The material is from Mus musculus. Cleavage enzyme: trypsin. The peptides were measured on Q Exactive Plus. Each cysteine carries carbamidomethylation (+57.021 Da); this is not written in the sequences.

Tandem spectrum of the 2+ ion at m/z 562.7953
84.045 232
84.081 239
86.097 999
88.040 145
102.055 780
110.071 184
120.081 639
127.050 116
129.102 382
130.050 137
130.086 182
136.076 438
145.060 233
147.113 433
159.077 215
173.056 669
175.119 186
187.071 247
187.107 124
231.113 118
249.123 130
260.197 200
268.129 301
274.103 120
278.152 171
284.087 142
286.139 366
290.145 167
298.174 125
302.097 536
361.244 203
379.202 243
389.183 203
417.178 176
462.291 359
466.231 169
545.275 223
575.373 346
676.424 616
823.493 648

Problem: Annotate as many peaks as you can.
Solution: y1+ 147.113 | y2+ 260.197 | y3+ 361.244 | y4+ 462.291 | y5+ 575.373 | y6+ 676.424 | y7+ 823.493 | b2+ 173.056 | b3+ 302.097 | y1-H2O+ 129.102 | y1-NH3+ 130.086 | b3-H2O+ 284.087 | a1+ 88.040 | a2+ 145.060 | a3+ 274.103 | int. GE-CO 159.077 | int. GE 187.071 | int. FT-H2O 231.113 | int. FT 249.123 | imm E-H2O 84.045 | imm K-NH3 84.081 | imm L/I 86.097 | imm E 102.055 | imm F 120.081

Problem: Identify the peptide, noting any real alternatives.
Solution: DGEFTLTTLK
Match probability: 99%

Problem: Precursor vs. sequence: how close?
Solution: The deviation from the calculated m/z of 562.7953 is -0.1 ppm.

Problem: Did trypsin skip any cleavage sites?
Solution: No missed cleavages.